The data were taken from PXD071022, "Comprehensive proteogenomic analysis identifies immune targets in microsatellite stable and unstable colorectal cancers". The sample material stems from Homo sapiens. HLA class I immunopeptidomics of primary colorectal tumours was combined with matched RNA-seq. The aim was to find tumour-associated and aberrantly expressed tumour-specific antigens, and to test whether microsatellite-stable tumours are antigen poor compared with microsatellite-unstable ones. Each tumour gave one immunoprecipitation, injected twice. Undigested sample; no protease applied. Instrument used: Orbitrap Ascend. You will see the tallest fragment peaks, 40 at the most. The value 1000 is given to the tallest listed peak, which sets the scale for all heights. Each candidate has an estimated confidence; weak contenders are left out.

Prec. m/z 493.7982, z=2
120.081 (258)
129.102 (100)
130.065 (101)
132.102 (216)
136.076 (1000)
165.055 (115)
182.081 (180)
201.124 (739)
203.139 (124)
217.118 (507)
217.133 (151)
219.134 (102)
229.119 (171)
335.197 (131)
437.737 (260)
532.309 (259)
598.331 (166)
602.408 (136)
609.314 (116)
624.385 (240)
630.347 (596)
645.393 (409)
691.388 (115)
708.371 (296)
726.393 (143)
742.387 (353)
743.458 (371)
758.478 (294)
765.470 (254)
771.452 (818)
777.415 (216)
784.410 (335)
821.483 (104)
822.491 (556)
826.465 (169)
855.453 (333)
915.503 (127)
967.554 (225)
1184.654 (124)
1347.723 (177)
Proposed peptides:
- DLLLKQGSL (0.99)
Modifications: none; Elemental formula: C44H79N11O14; Calculated monoisotopic mass: 985.5808 Da; Mass error: +1.1 ppm; Matched intensity: 20%; Bond coverage: 5 of 8; Protein: Zinc finger BED domain-containing protein 5 (ZBED5, Q49AG3); Residues: 37-45; Measured neutral mass: 985.582 Da; Stretches of unproven order: D1-L2, K5-G7
Peak annotations:
132.102: y1
219.134: y2
532.309: y5
645.393: y6
758.478: y7
229.119: b2
201.124: a2